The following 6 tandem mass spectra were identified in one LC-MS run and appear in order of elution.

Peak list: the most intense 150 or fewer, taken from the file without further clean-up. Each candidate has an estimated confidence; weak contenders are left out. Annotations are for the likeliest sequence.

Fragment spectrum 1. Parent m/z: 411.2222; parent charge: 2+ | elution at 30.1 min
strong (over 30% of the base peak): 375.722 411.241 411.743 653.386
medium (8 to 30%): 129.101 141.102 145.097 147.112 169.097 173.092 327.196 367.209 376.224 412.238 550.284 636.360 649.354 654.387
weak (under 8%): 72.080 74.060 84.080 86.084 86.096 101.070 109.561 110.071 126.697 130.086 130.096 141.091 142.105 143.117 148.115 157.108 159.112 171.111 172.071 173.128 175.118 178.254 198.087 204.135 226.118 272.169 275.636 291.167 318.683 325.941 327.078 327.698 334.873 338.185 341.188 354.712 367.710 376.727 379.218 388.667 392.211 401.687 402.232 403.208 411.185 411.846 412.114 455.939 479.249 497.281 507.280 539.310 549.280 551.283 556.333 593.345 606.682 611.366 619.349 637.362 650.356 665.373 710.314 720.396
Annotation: 550.284 y6; 145.097 a2; 173.092 b2; 147.112 y1; 649.354 y7; 129.101 y1-H2O; 479.249 y5; 84.080 immonium K-NH3; 72.080 immonium V; 130.086 y1-NH3; 291.167 y3; 650.356 y7 M+1; 551.283 y6 M+1; 392.211 y4; 204.135 y2; 74.060 a1; 720.396 y8; 148.115 y1 M+1
First choice: TAVASTSGK
Confidence: 0.99
PTMs: none; Molecular formula: C33H60N10O14; Calculated mass: 820.4290 Da; Precursor mass error: +1.0 ppm; Share of listed intensity explained: 23%; Order taken from the database: none

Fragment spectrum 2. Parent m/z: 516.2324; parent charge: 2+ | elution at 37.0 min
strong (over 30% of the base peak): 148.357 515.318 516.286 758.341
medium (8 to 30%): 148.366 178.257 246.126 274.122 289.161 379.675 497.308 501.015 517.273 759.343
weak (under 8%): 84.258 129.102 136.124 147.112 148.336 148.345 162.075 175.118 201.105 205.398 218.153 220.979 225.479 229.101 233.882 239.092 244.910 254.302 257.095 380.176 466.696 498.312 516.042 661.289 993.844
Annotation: 758.341 y6; 246.126 a2; 379.675 y6++; 759.343 y6 M+1; 274.122 b2; 289.161 y2; 175.118 y1; 380.176 y6++ M+1; 466.696 y7++; 661.289 y5
First choice: VC[+71.0371]PQEDNR
Confidence: 0.90

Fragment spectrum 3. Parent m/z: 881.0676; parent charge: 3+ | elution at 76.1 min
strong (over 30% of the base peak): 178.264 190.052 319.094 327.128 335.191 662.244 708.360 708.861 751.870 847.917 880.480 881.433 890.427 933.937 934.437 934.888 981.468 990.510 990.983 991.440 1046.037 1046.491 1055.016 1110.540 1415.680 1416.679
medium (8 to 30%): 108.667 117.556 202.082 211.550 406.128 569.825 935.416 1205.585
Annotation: 190.052 b1; 933.937 y18++; 934.437 y18++ M+1; 1415.680 y14; 981.468 y10; 335.191 y3; 751.870 y15++; 708.861 y14++ M+1; 662.244 b5; 708.360 y14++; 319.094 b2; 1416.679 y14 M+1; 890.427 y17++; 202.082 int. SN; 406.128 b3
First choice: [+42.0106]-M[+15.9949]ESQQLSNYSPISHGSAC[+71.0371]ASVTSK
Confidence: 0.90

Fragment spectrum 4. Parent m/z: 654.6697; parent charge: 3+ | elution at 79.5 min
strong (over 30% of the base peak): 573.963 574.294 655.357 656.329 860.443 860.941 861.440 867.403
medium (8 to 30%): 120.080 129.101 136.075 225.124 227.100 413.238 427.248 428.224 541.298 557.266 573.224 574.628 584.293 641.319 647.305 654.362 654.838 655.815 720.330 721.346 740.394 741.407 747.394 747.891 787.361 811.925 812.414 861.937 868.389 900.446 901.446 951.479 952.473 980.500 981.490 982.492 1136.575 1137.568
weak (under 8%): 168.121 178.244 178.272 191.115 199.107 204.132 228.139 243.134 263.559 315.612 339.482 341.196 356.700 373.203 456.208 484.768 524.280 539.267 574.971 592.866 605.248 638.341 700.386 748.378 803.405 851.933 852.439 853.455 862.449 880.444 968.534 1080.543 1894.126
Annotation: 860.941 y15++ M+1; 860.443 y15++; 861.440 y15++ M+2; 867.403 y7; 574.294 y15+++ M+1; 573.963 y15+++; 720.330 y6; 747.891 y13++ M+1; 557.266 y5; 1136.575 y10; 574.628 y15+++ M+2; 747.394 y13++; 428.224 y4; 225.124 b2-H2O; 980.500 y8; 861.937 y15++ M+3; 120.080 immonium F; 136.075 immonium Y; 811.925 y14++; 851.933 y15-NH3++; 456.208 int. PETQ; 852.439 y15-NH3++ M+1; 204.132 y2; 803.405 y14-NH3++; 539.267 y5-H2O; 341.196 y3; 243.134 b2
First choice: (+42.01)-SIPETQKGVIFYESHGK
Confidence: 0.99
PTMs: acetylation on the N-terminus; Molecular formula: C89H136N22O28; Calculated mass: 1960.9894 Da; Precursor mass error: -1.1 ppm; Share of listed intensity explained: 45%; Order taken from the database: S1-I2, T5-K7, G8-V9, G16-K17

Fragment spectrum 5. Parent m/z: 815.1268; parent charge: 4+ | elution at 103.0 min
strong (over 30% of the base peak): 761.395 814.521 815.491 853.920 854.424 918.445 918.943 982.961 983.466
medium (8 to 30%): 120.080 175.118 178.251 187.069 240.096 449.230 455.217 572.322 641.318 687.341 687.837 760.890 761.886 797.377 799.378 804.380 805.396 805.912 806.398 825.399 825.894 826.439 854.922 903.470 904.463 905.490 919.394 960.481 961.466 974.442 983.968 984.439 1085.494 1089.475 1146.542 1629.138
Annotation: 853.920 y15++; 854.424 y15++ M+1; 918.943 y16++ M+1; 918.445 y16++; 983.466 y17++ M+1; 982.961 y17++; 761.395 y13++ M+1; 854.922 y15++ M+2; 760.890 y13++; 804.380 b6; 1146.542 b10; 983.968 y17++ M+2; 974.442 y17-NH3++; 687.341 y12++; 825.399 y14++; 825.894 y14++ M+1; 960.481 b8; 641.318 b5; 175.118 y1; 687.837 y12++ M+1; 120.080 immonium F
First choice: AFVHWYVGEGM(+15.99)EEGEFTEAREDLAALER
Confidence: 0.90
PTMs: oxidation on M11; Molecular formula: C144H209N37O48S; Calculated mass: 3256.4771 Da; Precursor mass error: +0.3 ppm; Share of listed intensity explained: 58%; Order taken from the database: A1-W5, V7-G8, E9-G10, T17-E27

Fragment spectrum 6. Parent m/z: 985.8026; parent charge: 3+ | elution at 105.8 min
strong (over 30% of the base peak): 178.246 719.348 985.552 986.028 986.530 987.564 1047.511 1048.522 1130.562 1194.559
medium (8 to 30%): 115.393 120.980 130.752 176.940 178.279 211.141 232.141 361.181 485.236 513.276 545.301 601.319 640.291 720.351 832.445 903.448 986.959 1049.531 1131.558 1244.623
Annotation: 1047.511 y10; 1194.559 y11; 719.348 y6; 1048.522 y10 M+1; 1130.562 y11-CH4SO; 720.351 y6 M+1; 232.141 y2; 1049.531 y10 M+2; 1131.558 y11-CH4SO M+1; 545.301 y5; 361.181 y3
First choice: ELLNEYGFDGDNAPIIM[+15.9949]GSALC[+71.0371]ALEGR
Confidence: 0.90

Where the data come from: Conditions of this sample: organism: Saccharomyces cerevisiae. Cleavage enzyme: trypsin. Fragmentation: HCD.